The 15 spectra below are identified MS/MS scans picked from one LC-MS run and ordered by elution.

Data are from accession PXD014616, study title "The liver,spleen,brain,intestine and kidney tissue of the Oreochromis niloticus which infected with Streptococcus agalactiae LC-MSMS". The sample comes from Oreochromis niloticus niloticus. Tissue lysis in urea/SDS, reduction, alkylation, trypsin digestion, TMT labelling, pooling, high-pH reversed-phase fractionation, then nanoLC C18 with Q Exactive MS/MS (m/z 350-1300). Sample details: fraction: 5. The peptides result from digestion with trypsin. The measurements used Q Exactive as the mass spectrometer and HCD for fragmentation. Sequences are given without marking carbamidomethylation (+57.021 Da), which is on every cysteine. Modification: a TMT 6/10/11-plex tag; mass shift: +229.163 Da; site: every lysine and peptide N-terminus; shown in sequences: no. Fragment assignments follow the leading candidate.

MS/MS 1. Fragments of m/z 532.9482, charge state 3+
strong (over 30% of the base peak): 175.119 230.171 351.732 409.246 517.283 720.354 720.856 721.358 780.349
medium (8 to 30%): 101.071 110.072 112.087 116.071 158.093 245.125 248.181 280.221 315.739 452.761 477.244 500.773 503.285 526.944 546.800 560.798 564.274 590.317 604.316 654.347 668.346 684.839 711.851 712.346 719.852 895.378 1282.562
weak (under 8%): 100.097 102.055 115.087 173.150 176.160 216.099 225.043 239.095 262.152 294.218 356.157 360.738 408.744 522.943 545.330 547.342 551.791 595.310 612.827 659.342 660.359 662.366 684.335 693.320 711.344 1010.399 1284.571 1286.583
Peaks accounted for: 175.119: y1 +R, 262.152: y2 +S, 477.244: y4 +SQ, 564.274: y5 +S, 693.320: y6 +E, 780.349: y7 +S, 895.378: y8 +D, 1010.399: y9 +D, 294.218: b1 2+ +K, 351.732: b2 2+ +D, 409.246: b3 2+ +D, 452.761: b4 2+ +S, 517.283: b5 2+ +E, 560.798: b6 2+ +S, 604.316: b7 2+ +S, 668.346: b8 2+ +Q, 158.093: y1-NH3, 245.125: y2-NH3, 551.791: b6-H2O 2+, 595.310: b7-H2O 2+, 659.342: b8-H2O 2+, 526.944: parent-H2O 3+, 216.099: int SQ, 101.071: imm. Q, 102.055: imm. E, 112.087: imm. R-NH3, 230.171: cleaved tag
Likeliest peptide: KDDSESSQSR
Confidence: 0.99
Molecular formula: C58[13C]8H111N17[15N]2O26
Precursor mass error: +4.4 ppm

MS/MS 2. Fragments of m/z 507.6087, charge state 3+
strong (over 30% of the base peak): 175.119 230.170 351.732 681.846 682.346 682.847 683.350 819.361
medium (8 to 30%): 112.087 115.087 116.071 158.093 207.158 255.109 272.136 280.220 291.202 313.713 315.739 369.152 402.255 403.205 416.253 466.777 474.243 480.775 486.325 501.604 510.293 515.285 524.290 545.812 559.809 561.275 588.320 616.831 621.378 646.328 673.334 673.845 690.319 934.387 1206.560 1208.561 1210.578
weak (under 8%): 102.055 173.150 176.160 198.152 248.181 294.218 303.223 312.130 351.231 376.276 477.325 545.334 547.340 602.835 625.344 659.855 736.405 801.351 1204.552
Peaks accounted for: 175.119: y1 +R, 403.205: y4 +GGN, 474.243: y5 +A, 561.275: y6 +S, 690.319: y7 +E, 819.361: y8 +E, 934.387: y9 +D, 294.218: b1 2+ +K, 351.732: b2 2+ +D, 416.253: b3 2+ +E, 480.775: b4 2+ +E, 524.290: b5 2+ +S, 559.809: b6 2+ +A, 588.320: b7 2+ +G, 616.831: b8 2+ +G, 158.093: y1-NH3, 272.136: y2-NH3, 801.351: y8-H2O, 515.285: b5-H2O 2+, 501.604: parent-H2O 3+, 102.055: imm. E, 112.087: imm. R-NH3, 230.170: cleaved tag
Likeliest peptide: KDEESAGGNR
Confidence: 0.99
Molecular formula: C56[13C]8H107N17[15N]2O23
Precursor mass error: +3.0 ppm

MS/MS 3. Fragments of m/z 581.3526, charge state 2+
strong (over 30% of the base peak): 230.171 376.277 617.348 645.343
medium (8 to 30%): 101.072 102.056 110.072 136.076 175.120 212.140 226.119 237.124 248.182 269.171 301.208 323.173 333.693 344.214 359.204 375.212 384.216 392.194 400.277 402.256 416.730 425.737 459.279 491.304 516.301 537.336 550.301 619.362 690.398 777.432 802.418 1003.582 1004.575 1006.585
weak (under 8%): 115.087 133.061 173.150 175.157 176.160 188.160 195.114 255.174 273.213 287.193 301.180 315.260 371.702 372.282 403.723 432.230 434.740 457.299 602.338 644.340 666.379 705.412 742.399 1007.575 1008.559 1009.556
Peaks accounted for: 376.277: y1 +K, 705.412: y5, 344.214: b1 +N, 457.299: b2 +L, 301.180: y4-NH3 2+, 101.072: imm. Q, 230.171: cleaved tag
Likeliest peptide: NLSGGQK
Confidence: 0.90
Molecular formula: C44[13C]8H90N12[15N]2O15
Precursor mass error: -1.1 ppm

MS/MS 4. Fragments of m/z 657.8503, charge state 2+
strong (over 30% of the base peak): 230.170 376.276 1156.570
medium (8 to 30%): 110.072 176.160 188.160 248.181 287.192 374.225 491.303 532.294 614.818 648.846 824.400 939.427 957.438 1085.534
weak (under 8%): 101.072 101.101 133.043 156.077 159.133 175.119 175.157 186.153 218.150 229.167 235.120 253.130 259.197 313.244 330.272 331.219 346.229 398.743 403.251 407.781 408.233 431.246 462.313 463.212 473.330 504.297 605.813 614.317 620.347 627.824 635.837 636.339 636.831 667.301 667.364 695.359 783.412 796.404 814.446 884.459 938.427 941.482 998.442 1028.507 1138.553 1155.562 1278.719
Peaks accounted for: 376.276: y1 +K, 491.303: y2 +D, 620.347: y3 +E, 783.412: y4 +Y, 884.459: y5 +T, 941.482: y6 +G, 1028.507: y7 +S, 287.192: b1 +G, 374.225: b2 +S, 431.246: b3 +G, 532.294: b4 +T, 695.359: b5 +Y, 824.400: b6 +E, 939.427: b7 +D, 259.197: a1, 346.229: a2, 403.251: a3, 504.297: a4, 667.364: a5, 796.404: a6, 648.846: parent-H2O 2+, 230.170: cleaved tag
Likeliest peptide: GSGTYEDK
Confidence: 0.99
Molecular formula: C51[13C]8H93N11[15N]2O20
Precursor mass error: -0.6 ppm

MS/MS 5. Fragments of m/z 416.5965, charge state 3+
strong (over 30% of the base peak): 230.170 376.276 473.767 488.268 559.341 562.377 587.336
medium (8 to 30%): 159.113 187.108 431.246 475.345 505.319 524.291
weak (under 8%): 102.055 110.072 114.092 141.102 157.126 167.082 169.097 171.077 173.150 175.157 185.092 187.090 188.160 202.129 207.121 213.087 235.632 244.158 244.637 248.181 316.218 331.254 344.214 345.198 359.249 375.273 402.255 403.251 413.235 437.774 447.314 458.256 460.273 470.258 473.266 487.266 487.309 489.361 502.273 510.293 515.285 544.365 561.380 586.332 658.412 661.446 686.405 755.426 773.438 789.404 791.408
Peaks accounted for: 376.276: y1 +K, 475.345: y2 +V, 562.377: y3 +S, 661.446: y4 +V, 344.214: b1 +N, 431.246: b2 +S, 488.268: b3 +G, 587.336: b4 +V, 686.405: b5 +V, 773.438: b6 +S, 359.249: y1-NH3, 544.365: y3-H2O, 413.235: b2-H2O, 470.258: b3-H2O, 755.426: b6-H2O, 316.218: a1, 403.251: a2, 460.273: a3, 559.341: a4, 658.412: a5, 159.113: int VS-CO, 169.097: int VS-H2O, 187.108: int VS, 230.170: cleaved tag
Likeliest peptide: NSGVVSVK
Confidence: 0.99
Molecular formula: C49[13C]8H100N12[15N]2O16
Precursor mass error: +2.1 ppm

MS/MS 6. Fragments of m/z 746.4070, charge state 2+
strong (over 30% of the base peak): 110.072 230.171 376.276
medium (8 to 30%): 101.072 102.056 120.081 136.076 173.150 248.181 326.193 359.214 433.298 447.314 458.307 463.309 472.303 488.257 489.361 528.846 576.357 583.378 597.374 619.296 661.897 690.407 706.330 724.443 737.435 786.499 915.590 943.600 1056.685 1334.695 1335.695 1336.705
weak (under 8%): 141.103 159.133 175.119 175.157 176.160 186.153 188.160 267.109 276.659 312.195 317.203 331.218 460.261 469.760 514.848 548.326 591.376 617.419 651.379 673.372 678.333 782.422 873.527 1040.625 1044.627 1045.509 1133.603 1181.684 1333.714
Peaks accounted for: 376.276: y1 +K, 447.314: y2 +A, 576.357: y3 +E, 786.499: y5 +PL, 873.527: y6 +S, 1133.603: y8 +EM, 359.214: b1 +E, 488.257: b2 +E, 619.296: b3 +M, 706.330: b4 +S, 1045.509: b7 +PLE, 331.218: a1, 460.261: a2, 678.333: a4, 102.056: imm. E, 230.171: cleaved tag
Likeliest peptide: EEMSPLEAK
Confidence: 0.90
Molecular formula: C59[13C]8H112N12[15N]2O21S
Precursor mass error: -4.1 ppm

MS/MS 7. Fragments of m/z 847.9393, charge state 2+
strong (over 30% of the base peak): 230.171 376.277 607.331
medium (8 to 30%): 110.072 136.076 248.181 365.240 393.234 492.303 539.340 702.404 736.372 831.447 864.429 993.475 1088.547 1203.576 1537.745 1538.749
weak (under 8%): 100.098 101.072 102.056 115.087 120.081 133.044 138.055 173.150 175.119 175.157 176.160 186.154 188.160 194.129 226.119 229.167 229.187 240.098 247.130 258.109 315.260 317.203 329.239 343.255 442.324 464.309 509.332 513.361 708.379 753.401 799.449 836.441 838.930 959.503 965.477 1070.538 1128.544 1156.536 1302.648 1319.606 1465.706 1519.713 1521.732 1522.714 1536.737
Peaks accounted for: 376.277: y1 +K, 539.340: y2 +Y, 702.404: y3 +Y, 831.447: y4 +E, 959.503: y5 +Q, 1088.547: y6 +E, 1203.576: y7 +D, 1302.648: y8 +V, 393.234: b1 +Y, 492.303: b2 +V, 607.331: b3 +D, 736.372: b4 +E, 864.429: b5 +Q, 993.475: b6 +E, 1156.536: b7 +Y, 1319.606: b8 +Y, 1070.538: y6-H2O, 365.240: a1, 464.309: a2, 708.379: a4, 836.441: a5, 965.477: a6, 1128.544: a7, 838.930: parent-H2O 2+, 240.098: int EQ-H2O, 258.109: int EQ, 101.072: imm. Q, 102.056: imm. E, 136.076: imm. Y, 230.171: cleaved tag
Likeliest peptide: YVDEQEYYK
Confidence: 0.99
Molecular formula: C73[13C]8H117N13[15N]2O24
Precursor mass error: +2.1 ppm

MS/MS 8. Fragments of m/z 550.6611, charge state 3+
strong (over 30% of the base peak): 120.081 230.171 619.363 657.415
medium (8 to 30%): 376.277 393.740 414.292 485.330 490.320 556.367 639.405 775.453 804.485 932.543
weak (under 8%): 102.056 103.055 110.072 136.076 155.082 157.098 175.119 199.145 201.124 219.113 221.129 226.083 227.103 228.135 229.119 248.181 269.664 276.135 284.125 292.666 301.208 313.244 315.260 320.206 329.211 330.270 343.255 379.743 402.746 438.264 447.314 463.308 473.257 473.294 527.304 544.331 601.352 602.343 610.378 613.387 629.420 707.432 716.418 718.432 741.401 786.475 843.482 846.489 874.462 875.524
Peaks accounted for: 376.277: y1 +K, 490.320: y2 +N, 619.363: y3 +E, 718.432: y4 +V, 775.453: y5 +G, 846.489: y6 +A, 343.255: b1 +L, 414.292: b2 +A, 485.330: b3 +A, 556.367: b4 +A, 657.415: b5 +T, 804.485: b6 +F, 875.524: b7 +A, 932.543: b8 +G, 473.294: y2-NH3, 601.352: y3-H2O, 639.405: b5-H2O, 786.475: b6-H2O, 315.260: a1, 629.420: a5, 157.098: int GV, 201.124: int VE-CO, 219.113: int FA, 228.135: int AGV, 229.119: int VE, 276.135: int FAG, 102.056: imm. E, 120.081: imm. F, 230.171: cleaved tag
Likeliest peptide: LAAATFAGVENK
Confidence: 0.99
Molecular formula: C69[13C]8H126N16[15N]2O21
Precursor mass error: +3.7 ppm

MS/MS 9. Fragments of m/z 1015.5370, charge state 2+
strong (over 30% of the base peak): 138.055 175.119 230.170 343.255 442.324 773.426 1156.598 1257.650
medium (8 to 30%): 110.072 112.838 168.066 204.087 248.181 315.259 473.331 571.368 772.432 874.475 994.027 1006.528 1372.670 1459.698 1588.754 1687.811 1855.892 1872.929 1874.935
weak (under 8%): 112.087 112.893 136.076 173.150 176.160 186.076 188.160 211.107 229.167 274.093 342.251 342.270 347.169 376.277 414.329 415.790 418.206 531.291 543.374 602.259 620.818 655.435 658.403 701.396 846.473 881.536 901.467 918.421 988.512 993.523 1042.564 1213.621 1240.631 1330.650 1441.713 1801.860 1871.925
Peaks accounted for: 175.119: y1 +R, 347.169: y3 +GD, 418.206: y4 +A, 531.291: y5 +L, 701.396: y7 +GL, 772.432: y8 +A, 901.467: y9 +E, 988.512: y10 +S, 1156.598: y12 +PA, 1257.650: y13 +T, 1372.670: y14 +D, 1459.698: y15 +S, 1588.754: y16 +E, 1687.811: y17 +V, 343.255: b1 +L, 442.324: b2 +V, 571.368: b3 +E, 658.403: b4 +S, 773.426: b5 +D, 874.475: b6 +T, 1042.564: b8 +PA, 620.818: y13-NH3 2+, 1240.631: b10-H2O, 315.259: a1, 414.329: a2, 543.374: a3, 1006.528: parent-H2O 2+, 112.087: imm. R-NH3, 230.170: cleaved tag
Likeliest peptide: LVESDTPASEAGLLAGDR
Confidence: 0.99
Molecular formula: C83[13C]4H145N22[15N]O32
Precursor mass error: +3.1 ppm

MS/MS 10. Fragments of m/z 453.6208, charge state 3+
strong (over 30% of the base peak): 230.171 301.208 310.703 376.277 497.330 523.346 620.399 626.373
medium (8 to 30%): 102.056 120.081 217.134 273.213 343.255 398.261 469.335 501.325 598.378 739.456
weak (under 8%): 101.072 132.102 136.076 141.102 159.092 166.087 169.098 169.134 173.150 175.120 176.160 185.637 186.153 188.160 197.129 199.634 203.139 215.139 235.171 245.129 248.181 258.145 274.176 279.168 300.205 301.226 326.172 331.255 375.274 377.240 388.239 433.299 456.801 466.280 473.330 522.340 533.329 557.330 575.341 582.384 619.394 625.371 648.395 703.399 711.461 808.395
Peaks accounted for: 376.277: y1 +K, 523.346: y2 +F, 620.399: y3 +P, 310.703: y3 2+, 301.208: b1 +A, 398.261: b2 +P, 497.330: b3 +V, 626.373: b4 +E, 739.456: b5 +L, 273.213: a1, 469.335: a3, 598.378: a4, 711.461: a5, 169.134: int PV-CO, 197.129: int PV, 217.134: int PF-CO, 245.129: int PF, 326.172: int PVE, 102.056: imm. E, 120.081: imm. F, 230.171: cleaved tag
Likeliest peptide: APVELPFK
Confidence: 0.99
Molecular formula: C60[13C]8H109N11[15N]2O15
Precursor mass error: +2.2 ppm

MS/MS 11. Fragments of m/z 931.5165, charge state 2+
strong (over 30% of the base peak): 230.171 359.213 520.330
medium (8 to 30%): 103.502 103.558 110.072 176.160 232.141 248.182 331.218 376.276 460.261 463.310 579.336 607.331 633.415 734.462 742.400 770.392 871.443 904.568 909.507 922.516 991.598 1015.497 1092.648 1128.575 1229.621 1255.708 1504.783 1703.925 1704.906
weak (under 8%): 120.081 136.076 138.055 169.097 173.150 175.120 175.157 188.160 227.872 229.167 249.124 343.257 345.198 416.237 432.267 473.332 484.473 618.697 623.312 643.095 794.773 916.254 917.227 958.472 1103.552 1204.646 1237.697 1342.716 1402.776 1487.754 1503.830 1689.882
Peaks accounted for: 376.276: y1 +K, 463.310: y2 +S, 520.330: y3 +G, 633.415: y4 +L, 734.462: y5 +T, 904.568: y7 +GL, 991.598: y8 +S, 1092.648: y9 +T, 1255.708: y10 +Y, 1402.776: y11 +F, 1503.830: y12 +T, 359.213: b1 +E, 460.261: b2 +T, 607.331: b3 +F, 770.392: b4 +Y, 871.443: b5 +T, 958.472: b6 +S, 1015.497: b7 +G, 1128.575: b8 +L, 1229.621: b9 +T, 1342.716: b10 +L, 1237.697: y10-H2O, 331.218: a1, 432.267: a2, 579.336: a3, 742.400: a4, 922.516: parent-H2O 2+, 249.124: int TF, 120.081: imm. F, 136.076: imm. Y, 230.171: cleaved tag
Likeliest peptide: ETFYTSGLTLGSK
Confidence: 0.90
Molecular formula: C79[13C]8H138N16[15N]2O26
Precursor mass error: -2.9 ppm

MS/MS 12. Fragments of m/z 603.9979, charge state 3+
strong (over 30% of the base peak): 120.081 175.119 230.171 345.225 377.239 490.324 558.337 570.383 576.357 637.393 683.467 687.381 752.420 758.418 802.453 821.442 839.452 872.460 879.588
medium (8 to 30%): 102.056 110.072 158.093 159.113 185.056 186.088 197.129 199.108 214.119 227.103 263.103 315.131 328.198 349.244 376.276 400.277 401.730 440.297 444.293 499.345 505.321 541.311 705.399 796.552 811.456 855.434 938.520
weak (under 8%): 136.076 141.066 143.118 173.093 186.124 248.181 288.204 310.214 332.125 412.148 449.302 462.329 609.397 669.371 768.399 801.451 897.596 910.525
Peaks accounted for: 175.119: y1 +R, 288.204: y2 +L, 345.225: y3 +G, 444.293: y4 +V, 558.337: y5 +N, 687.381: y6 +E, 758.418: y7 +A, 872.460: y8 +N, 377.239: b1 +F, 490.324: b2 +L, 637.393: b3 +F, 752.420: b4 +D, 839.452: b5 +S, 938.520: b6 +V, 158.093: y1-NH3, 328.198: y3-NH3, 541.311: y5-NH3, 669.371: y6-H2O, 855.434: y8-NH3, 821.442: b5-H2O, 349.244: a1, 462.329: a2, 609.397: a3, 811.456: a5, 910.525: a6, 186.088: int NA, 186.124: int VN-CO, 214.119: int VN, 263.103: int FD, 315.131: int NAE, 102.056: imm. E, 120.081: imm. F, 230.171: cleaved tag
Likeliest peptide: FLFDSVNAENVGLR
Confidence: 0.99
Molecular formula: C79[13C]4H129N20[15N]O24
Precursor mass error: +5.2 ppm
Looks chimeric with: AVVALLTIPEAEK [z=3] - 376.276: y1, 400.277: b2, 499.345: b3, 505.321: y2, 570.383: b4, 576.357: y3, 683.467: b5, 705.399: y4, 796.552: b6, 802.453: y5, 897.596: b7

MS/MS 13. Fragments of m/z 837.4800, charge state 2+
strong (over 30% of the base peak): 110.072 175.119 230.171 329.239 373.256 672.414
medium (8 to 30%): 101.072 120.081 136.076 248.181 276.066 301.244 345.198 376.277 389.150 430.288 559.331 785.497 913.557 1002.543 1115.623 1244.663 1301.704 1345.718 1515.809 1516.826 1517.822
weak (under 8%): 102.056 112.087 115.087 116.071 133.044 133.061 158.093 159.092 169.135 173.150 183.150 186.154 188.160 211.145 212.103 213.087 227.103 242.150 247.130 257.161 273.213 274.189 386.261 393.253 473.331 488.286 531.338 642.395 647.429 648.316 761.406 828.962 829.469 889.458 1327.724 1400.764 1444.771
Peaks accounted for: 175.119: y1 +R, 274.189: y2 +V, 373.256: y3 +V, 488.286: y4 +D, 648.316: y5 +C, 761.406: y6 +L, 889.458: y7 +Q, 1002.543: y8 +L, 1115.623: y9 +L, 1244.663: y10 +E, 1345.718: y11 +T, 329.239: b1 +V, 430.288: b2 +T, 559.331: b3 +E, 672.414: b4 +L, 785.497: b5 +L, 913.557: b6 +Q, 1301.704: b9 +LCD, 1400.764: b10 +V, 158.093: y1-NH3, 257.161: y2-NH3, 301.244: a1, 531.338: a3, 828.962: parent-NH3 2+, 242.150: int LQ, 276.066: int CD, 389.150: int LCD, 101.072: imm. Q, 102.056: imm. E, 112.087: imm. R-NH3, 133.044: imm. C(cam), 230.171: cleaved tag, 829.469: parent-NH3 2+ iso1
Likeliest peptide: VTELLQLCDVVR
Confidence: 0.99
Molecular formula: C70[13C]4H129N18[15N]O22S
Precursor mass error: +4.2 ppm

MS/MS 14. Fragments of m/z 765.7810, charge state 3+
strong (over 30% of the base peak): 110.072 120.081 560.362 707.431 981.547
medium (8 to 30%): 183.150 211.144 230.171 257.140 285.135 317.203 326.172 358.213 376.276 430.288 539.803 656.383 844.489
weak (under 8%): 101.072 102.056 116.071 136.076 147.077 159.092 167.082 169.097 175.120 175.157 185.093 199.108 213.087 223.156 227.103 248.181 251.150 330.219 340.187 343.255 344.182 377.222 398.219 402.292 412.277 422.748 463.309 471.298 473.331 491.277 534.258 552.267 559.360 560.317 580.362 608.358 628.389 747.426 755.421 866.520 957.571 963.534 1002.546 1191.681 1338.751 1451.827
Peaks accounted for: 376.276: y1 +K, 463.309: y2 +S, 560.362: y3 +P, 707.431: y4 +F, 844.489: y5 +H, 422.748: y5 2+, 957.571: y6 +I, 317.203: b1 +S, 430.288: b2 +I, 656.383: b4 +PE, 866.520: b6 +PL, 981.547: b7 +D, 1191.681: b9 +PL, 1338.751: b10 +F, 1451.827: b11 +I, 223.156: y2-H2O 2+, 412.277: b2-H2O, 963.534: b7-H2O, 402.292: a2, 628.389: a4, 167.082: int PS-H2O, 183.150: int IP-CO, 185.093: int PS, 199.108: int PE-CO, 211.144: int IP, 213.087: int DP, 227.103: int PE, 251.150: int IH, 257.140: int HF-CO, 285.135: int HF, 326.172: int PLD, 340.187: int IPE, 358.213: int PLF, 398.219: int FIH, 471.298: int PLFI, 552.267: int PEPLD, 608.358: int PLFIH, 755.421: int PLFIHF, 102.056: imm. E, 110.072: imm. H, 120.081: imm. F, 230.171: cleaved tag
Likeliest peptide: SIPEPLDPLFIHFPSK
Confidence: 0.99
Molecular formula: C105[13C]8H173N21[15N]2O27
Precursor mass error: +5.7 ppm

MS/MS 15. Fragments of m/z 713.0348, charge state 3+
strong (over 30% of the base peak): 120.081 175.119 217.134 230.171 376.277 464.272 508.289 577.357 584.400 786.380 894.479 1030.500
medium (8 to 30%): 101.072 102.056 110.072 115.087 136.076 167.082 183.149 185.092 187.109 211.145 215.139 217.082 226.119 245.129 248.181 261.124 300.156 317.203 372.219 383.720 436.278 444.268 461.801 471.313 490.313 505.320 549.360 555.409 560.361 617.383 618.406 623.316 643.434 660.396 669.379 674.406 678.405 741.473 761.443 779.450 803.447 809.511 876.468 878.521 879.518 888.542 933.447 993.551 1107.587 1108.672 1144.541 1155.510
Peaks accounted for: 175.119: y1 +R, 508.289: y4 +SFV, 623.316: y5 +D, 786.380: y6 +Y, 933.447: y7 +F, 1030.500: y8 +P, 1144.541: y9 +N, 317.203: b1 +S, 464.272: b2 +F, 577.357: b3 +I, 678.405: b4 +T, 779.450: b5 +T, 894.479: b6 +D, 993.551: b7 +V, 1107.587: b8 +N, 660.396: b4-H2O, 761.443: b5-H2O, 876.468: b6-H2O, 436.278: a2, 549.360: a3, 215.139: int IT, 217.082: int TD, 217.134: int PF-CO, 245.129: int PF, 120.081: imm. F, 136.076: imm. Y, 230.171: cleaved tag
Likeliest peptide: SFITTDVNPFYDSFVR
Confidence: 0.99
Molecular formula: C97[13C]4H146N21[15N]O29
Precursor mass error: +4.4 ppm